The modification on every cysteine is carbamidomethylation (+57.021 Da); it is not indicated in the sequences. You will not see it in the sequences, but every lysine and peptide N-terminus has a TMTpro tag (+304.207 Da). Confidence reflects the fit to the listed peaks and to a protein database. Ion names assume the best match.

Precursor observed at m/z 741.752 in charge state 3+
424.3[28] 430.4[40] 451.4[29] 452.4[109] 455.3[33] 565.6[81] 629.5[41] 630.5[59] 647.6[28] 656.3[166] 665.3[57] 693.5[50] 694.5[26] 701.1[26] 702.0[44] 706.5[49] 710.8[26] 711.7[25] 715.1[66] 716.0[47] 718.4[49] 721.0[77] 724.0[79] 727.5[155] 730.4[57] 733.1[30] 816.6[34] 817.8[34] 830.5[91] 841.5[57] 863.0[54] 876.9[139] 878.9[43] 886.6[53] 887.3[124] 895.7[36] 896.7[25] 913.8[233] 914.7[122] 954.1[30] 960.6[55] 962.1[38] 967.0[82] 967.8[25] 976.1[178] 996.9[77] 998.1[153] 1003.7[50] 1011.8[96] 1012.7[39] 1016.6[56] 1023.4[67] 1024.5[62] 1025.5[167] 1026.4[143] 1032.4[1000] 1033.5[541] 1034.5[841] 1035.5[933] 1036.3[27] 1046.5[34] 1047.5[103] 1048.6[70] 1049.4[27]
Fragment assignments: y6 = 630.5 | y8 +SV = 816.6 | y9 +P = 913.8 | b1 +F = 452.4 | b2 +I = 565.6 | b14²⁺ = 876.9 | b17²⁺ +PTV = 1025.5 | b9²⁺ or y13-H2O²⁺ = 656.3 | y9 13C = 914.7
ID: FIQTTASTRPSVSAPTVR 99%
Theoretical neutral mass: 2222.2344 Da
Matched intensity: 15%
Bond coverage: 7 of 17
Protein's organism: Homo sapiens
Order not fixed by the main ion series: Q3-R9, S11-V12, S13-A14, P15-V17

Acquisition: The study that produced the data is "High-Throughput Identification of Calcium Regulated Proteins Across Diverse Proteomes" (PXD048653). Sample organism: Homo sapiens. HEK293T lysate mixed with EGTA, CaCl2, MgCl2 or both, heated 42-62 °C, soluble fraction collected; reduced, alkylated, SP3 cleanup, LysC/trypsin digestion, TMTpro labelling, fractionation; Orbitrap Eclipse LC-MS/MS. Proteins were digested with trypsin. Acquisition details: instrument Orbitrap Eclipse, fragmentation CID. Low-resolution MS/MS; allow 0.5 m/z on fragment masses.